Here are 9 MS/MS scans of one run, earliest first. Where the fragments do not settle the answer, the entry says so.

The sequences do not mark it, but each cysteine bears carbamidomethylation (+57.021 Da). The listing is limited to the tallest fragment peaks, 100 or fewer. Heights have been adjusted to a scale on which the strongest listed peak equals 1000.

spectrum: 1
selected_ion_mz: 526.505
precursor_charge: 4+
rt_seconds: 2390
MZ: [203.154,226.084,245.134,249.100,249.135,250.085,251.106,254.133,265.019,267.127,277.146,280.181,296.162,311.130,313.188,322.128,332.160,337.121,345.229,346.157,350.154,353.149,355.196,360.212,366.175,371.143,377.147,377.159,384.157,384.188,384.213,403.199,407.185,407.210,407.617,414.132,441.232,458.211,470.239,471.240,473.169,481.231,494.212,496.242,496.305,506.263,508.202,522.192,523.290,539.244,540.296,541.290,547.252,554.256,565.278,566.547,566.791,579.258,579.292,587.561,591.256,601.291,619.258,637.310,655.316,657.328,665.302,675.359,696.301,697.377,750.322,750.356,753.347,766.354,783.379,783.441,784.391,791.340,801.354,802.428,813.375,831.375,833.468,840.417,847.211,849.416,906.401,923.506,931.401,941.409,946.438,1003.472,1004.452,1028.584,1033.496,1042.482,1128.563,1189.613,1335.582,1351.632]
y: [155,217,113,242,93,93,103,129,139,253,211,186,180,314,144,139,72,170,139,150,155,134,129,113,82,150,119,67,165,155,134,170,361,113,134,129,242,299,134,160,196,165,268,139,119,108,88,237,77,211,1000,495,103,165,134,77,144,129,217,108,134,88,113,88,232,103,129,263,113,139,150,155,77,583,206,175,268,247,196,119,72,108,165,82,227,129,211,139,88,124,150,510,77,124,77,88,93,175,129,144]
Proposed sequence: VVESSSYYGKGYQDVEHR
ID confidence: highly likely
Mods: none
Neutral mass: 2101.991 Da
Stretches of unproven order: V1-Y7, Y8-K10, V15-R18
Peak annotations:
540.296  y4
655.316  y5
783.379  y6
946.438  y7
1003.472  y8
1351.632  y11
637.310  y5-H2O
766.354  y6-NH3

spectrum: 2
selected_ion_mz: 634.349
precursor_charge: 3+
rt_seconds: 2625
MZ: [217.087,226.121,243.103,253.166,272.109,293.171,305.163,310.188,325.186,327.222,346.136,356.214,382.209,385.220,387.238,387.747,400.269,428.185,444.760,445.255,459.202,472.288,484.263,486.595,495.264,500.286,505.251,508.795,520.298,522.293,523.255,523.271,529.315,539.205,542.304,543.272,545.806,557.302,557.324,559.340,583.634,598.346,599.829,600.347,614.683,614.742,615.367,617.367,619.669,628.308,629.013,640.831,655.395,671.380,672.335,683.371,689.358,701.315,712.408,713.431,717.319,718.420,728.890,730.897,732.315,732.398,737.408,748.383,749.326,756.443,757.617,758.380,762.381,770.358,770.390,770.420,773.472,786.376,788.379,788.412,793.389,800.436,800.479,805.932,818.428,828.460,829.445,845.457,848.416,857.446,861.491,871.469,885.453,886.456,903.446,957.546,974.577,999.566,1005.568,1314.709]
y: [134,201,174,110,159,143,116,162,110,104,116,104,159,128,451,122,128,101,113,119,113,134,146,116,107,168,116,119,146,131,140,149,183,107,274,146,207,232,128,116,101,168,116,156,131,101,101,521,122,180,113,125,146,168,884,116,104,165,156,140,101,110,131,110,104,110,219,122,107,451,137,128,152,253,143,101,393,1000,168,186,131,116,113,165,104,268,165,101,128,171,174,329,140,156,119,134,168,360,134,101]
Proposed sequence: GRLTEDNVKDTLREVR
ID confidence: highly likely
Mods: none
Neutral mass: 1900.025 Da
Stretches of unproven order: G1-L3, T4-E5, K9-D10, T11-L12, R13-R16
Peak annotations:
559.340  y4
773.472  y6
387.238  y6^2
508.795  y8^2
615.367  y10^2
327.222  b3
557.302  b5
672.335  b6
786.376  b7
885.453  b8
385.220  y3-H2O
542.304  y4-NH3
655.395  y5-NH3
756.443  y6-NH3
871.469  y7-NH3
999.566  y8-NH3
500.286  y8-NH3^2
728.890  y12-NH3^2
310.188  b3-NH3
529.315  a5
758.380  a7
886.456  b8 M+1

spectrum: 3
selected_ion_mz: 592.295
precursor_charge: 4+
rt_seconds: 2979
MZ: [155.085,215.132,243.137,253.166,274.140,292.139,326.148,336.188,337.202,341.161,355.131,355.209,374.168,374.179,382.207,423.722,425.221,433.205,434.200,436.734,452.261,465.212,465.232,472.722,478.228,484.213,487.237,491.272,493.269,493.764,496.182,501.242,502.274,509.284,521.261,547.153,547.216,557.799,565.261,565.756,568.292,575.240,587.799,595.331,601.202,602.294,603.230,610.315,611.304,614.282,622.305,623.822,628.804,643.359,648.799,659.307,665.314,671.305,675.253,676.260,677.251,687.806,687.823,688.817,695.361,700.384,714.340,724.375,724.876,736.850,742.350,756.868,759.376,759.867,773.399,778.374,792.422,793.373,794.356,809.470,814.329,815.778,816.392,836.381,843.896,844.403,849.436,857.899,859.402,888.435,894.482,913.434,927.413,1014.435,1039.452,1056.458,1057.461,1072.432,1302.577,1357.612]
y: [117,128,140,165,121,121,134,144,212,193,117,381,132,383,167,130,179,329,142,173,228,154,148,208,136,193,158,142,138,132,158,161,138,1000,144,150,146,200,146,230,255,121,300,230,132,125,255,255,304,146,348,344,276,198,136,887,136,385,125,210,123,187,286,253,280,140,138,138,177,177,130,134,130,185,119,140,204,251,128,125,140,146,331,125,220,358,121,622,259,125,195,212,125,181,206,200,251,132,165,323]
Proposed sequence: SIMIEIREGRGCDGPWGPHAK
ID confidence: highly likely
Mods: only the fixed ones
Neutral mass: 2365.151 Da
Stretches of unproven order: S1-D13, H19-K21
Peak annotations:
355.209  y3
452.261  y4
509.284  y5
695.361  y6
792.422  y7
849.436  y8
425.221  y8^2
688.817  y13-H2O^2
888.435  y16-NH3^2

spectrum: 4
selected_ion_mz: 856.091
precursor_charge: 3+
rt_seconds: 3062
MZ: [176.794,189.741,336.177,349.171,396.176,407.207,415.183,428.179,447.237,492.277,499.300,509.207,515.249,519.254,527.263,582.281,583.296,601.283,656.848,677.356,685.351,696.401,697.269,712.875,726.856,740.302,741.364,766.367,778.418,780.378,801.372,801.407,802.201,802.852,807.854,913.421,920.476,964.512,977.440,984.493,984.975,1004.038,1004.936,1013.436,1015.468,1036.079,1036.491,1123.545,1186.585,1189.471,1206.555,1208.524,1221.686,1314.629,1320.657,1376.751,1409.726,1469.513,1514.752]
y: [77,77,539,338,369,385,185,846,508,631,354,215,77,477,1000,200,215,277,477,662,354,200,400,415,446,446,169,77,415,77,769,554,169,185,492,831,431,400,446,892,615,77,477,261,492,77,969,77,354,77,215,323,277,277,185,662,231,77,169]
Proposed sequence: RLEYRGYDSAGLAVVDAEGHMTR
ID confidence: highly likely
Mods: none
Neutral mass: 2565.251 Da
Stretches of unproven order: R1-D8, S9-A13, V15-D16, A17-E18, G19-H20, M21-R23
Peak annotations:
407.207  y3
601.283  y5
801.372  y7
1015.468  y9
527.263  b8^2
726.856  b13^2
920.476  b7-H2O
1036.491  b8-NH3
415.183  internal VDAE

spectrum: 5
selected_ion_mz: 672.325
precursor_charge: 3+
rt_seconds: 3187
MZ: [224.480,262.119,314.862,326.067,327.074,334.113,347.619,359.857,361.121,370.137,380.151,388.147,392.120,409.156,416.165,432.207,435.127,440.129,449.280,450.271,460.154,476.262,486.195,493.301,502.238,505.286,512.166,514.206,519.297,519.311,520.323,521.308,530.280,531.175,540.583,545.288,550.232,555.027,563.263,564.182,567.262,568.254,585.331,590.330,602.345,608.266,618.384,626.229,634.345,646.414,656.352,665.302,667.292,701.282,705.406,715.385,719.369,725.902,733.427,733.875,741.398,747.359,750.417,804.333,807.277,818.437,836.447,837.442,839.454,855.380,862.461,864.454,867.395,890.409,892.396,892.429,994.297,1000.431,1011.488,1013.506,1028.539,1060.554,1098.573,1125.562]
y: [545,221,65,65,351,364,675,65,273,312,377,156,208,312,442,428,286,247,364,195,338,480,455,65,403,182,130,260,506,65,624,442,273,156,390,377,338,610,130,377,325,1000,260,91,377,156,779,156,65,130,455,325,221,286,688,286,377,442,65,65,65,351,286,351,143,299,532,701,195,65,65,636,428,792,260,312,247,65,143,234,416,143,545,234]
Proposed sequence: GRVYAVSMFNPQGNDMTK
ID confidence: highly likely
Mods: none
Neutral mass: 2013.953 Da
Stretches of unproven order: G1-Y4, A5-M8, P11-Q12, N14-K18
Peak annotations:
608.266  y5
665.302  y6
890.409  y8
476.262  b4
864.454  b8
1011.488  b9
1125.562  b10
567.262  y10-H2O^2
892.396  y16-H2O^2
530.280  b5-NH3
715.385  b7-H2O
836.447  a8

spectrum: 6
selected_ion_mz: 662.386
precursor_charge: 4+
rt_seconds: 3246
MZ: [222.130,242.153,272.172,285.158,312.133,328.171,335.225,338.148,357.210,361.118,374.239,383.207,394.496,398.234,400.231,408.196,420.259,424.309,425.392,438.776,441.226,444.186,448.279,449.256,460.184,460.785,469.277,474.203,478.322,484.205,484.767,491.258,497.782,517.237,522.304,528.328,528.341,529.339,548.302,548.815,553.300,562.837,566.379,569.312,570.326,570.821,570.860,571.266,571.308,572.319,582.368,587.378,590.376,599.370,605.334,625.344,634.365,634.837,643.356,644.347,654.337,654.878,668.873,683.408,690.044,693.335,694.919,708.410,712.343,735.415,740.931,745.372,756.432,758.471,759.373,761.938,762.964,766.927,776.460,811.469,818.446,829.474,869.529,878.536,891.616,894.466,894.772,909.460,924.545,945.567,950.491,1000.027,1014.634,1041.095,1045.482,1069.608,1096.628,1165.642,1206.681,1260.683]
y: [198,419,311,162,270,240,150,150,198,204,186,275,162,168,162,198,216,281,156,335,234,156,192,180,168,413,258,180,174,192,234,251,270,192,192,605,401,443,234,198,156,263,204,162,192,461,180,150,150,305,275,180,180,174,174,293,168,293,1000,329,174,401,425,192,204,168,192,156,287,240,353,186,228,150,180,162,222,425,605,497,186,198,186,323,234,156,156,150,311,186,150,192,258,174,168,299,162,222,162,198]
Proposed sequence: GIAVADTARERPVLTVQLLDKQPR
ID confidence: highly likely
Mods: none
Neutral mass: 2645.515 Da
Stretches of unproven order: G1-A3, V4-R11, P12-V13, L14-T15, V16-Q17, P23-R24
Peak annotations:
272.172  y2
400.231  y3
528.328  y4
643.356  y5
756.432  y6
869.529  y7
1096.628  y9
242.153  b3
570.821  b11^2
668.873  b13^2
383.207  y3-NH3
625.344  y5-H2O
766.927  b15-H2O^2

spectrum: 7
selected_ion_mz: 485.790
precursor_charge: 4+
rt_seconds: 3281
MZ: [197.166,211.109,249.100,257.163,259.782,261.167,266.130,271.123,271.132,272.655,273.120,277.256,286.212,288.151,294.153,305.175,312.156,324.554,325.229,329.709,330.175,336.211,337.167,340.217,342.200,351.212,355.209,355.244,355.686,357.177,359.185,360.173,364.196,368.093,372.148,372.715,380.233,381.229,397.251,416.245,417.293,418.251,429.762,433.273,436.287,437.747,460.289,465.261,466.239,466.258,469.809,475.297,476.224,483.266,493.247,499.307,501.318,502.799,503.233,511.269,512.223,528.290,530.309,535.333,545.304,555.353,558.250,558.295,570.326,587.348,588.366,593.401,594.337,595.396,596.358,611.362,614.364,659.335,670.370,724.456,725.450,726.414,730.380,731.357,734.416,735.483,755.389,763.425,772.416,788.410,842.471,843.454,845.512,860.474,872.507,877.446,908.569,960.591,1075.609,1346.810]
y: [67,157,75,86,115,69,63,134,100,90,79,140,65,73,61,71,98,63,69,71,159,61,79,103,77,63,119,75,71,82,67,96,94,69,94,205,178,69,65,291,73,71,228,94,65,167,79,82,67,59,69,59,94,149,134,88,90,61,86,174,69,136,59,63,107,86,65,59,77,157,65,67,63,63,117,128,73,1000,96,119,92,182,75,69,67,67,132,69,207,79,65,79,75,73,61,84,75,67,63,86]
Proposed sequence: MRKQDIIFAILKQHAK
ID confidence: almost certain
Mods: none
Neutral mass: 1939.131 Da
Stretches of unproven order: M1-R2, I7-F8, A9-I10, H14-K16
Peak annotations:
355.209  y3
483.266  y4
611.362  y5
724.456  y6
908.569  y8
288.151  b2
416.245  b3
272.655  b4^2
659.335  b5
330.175  b5^2
772.416  b6
465.261  y4-H2O
466.239  y4-NH3
594.337  y5-NH3
271.123  b2-NH3
755.389  b6-NH3
357.177  internal QDI
528.290  internal RKQD

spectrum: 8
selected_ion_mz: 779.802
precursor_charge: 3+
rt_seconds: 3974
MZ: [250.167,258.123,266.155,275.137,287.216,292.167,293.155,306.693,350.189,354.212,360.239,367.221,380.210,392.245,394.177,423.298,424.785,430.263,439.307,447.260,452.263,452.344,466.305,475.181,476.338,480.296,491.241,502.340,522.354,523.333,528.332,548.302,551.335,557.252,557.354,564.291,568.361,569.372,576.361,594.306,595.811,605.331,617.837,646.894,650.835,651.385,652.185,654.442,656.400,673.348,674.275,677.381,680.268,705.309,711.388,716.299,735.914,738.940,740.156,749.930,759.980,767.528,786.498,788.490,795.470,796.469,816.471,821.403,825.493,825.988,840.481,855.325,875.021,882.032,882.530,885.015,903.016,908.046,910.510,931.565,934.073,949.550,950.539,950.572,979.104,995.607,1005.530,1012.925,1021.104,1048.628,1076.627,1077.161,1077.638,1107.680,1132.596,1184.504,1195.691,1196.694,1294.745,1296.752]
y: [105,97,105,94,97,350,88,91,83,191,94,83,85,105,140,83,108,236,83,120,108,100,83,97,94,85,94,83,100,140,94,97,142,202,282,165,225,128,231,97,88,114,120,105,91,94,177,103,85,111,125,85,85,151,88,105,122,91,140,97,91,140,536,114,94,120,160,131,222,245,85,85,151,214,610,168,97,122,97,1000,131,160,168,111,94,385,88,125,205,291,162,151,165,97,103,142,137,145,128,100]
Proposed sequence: ALYKVLAQRVFVYGNRTIIL
ID confidence: highly likely
Mods: none
Neutral mass: 2336.384 Da
Stretches of unproven order: A1-L2, A7-R9, G14-L20
Peak annotations:
786.498  y7
949.550  y8
1048.628  y9
1195.691  y10
1294.745  y11
825.493  y14^2
882.032  y15^2
931.565  y16^2
995.607  y17^2
1077.161  y18^2
816.471  y14-H2O^2
557.354  b5-H2O
796.469  b14-NH3^2
491.241  internal YGNR
825.988  y14^2 M+1
1196.694  y10 M+1

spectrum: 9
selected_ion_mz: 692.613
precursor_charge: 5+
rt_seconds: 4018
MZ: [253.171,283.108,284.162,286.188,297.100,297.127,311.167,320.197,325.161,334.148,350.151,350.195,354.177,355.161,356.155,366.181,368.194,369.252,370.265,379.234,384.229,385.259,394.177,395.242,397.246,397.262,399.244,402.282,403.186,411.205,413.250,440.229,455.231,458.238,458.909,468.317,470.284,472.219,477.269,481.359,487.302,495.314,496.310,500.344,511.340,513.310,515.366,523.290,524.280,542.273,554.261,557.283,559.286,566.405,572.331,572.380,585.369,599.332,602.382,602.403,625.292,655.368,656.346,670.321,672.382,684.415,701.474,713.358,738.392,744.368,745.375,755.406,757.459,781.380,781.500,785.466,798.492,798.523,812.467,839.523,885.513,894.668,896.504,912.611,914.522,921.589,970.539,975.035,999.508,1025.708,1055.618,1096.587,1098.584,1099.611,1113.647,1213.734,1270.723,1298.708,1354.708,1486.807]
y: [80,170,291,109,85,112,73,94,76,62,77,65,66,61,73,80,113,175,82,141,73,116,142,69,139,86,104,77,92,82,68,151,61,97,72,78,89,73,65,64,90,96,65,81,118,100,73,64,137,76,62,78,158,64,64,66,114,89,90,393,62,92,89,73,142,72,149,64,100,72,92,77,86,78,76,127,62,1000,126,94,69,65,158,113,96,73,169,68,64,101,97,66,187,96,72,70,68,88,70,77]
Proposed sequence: LLGQTSVDRLLQLSQGQAVKGNQLLPVSLVKR
ID confidence: about even
Neutral mass: 3458.029 Da
Peak annotations:
402.282  y3
515.366  y4
602.403  y5
701.474  y6
798.523  y7
513.310  b5
970.539  b9
812.467  b23^3
286.188  y2-NH3
385.259  y3-NH3
585.369  y5-NH3
781.500  y7-NH3
477.269  b9-NH3^2
284.162  internal PVS
397.246  internal LPVS
403.186  internal TSVD
458.238  internal SVDR
511.340  internal RLLQ

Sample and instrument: The enzyme used for digestion was trypsin.